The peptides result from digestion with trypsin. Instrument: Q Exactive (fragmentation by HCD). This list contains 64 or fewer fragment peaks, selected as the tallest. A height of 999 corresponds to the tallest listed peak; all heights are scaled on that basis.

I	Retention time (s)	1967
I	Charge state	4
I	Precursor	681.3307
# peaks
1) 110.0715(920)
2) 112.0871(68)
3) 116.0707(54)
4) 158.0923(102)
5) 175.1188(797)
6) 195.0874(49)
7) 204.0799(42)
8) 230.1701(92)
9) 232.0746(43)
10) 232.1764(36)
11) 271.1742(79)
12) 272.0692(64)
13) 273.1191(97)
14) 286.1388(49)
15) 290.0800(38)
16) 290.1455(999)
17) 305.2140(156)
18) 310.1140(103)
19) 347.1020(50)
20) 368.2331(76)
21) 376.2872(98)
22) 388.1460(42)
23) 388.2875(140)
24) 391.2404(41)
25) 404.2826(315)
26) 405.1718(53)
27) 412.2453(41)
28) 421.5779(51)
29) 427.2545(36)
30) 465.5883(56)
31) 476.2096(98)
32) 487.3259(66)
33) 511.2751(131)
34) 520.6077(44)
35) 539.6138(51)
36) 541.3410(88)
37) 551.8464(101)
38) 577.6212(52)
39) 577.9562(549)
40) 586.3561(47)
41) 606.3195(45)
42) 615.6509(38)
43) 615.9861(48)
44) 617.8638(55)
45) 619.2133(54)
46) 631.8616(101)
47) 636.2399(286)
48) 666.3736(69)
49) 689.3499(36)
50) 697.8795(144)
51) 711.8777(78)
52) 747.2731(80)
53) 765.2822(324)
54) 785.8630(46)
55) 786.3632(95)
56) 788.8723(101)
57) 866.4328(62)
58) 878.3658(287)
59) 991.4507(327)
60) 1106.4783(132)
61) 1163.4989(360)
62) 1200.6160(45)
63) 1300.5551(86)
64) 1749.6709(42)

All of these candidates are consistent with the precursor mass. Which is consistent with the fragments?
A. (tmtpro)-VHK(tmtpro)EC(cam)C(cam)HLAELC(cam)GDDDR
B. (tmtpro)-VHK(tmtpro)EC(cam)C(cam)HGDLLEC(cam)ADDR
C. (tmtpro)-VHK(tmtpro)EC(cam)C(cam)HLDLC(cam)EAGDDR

B, namely (tmtpro)-VHK(tmtpro)EC(cam)C(cam)HGDLLEC(cam)ADDR. b and y ion matches: 16 for A, 26 for B and 16 for C.

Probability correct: 99%
Peak annotations: 290.1455 = y2, 110.0715 = immonium H, 175.1188 = y1, 577.9562 = b9^3, 1163.4989 = y10, 991.4507 = y8, 765.2822 = y6, 404.2826 = b1, 878.3658 = y7, 636.2399 = y5, 305.2140 = tag ion, 1106.4783 = y9, 310.1140 = y5-NH3^2, 158.0923 = y1-NH3, 631.8616 = b5^2, 551.8464 = b4^2, 376.2872 = a1, 476.2096 = y4, 273.1191 = y2-NH3, 541.3410 = b2, 1300.5551 = y11, 747.2731 = y6-H2O, 271.1742 = b2^2, 711.8777 = b6^2, 368.2331 = b4^3, 112.0871 = immonium R-NH3, 487.3259 = b3^2, 272.0692 = EC(cam)-H2O internal, 866.4328 = b9^2, 619.2133 = y5-NH3, 405.1718 = y3, 539.6138 = b8^3, 421.5779 = b5^3, 347.1020 = C(cam)AD internal, 286.1388 = GDL internal, 195.0874 = HG internal, 615.9861 = b10^3 13C, 520.6077 = b7^3, 232.0746 = C(cam)A internal, 204.0799 = C(cam)A-CO internal, 388.1460 = y3-NH3, 1749.6709 = y14, 615.6509 = b10^3, 290.0800 = EC(cam) internal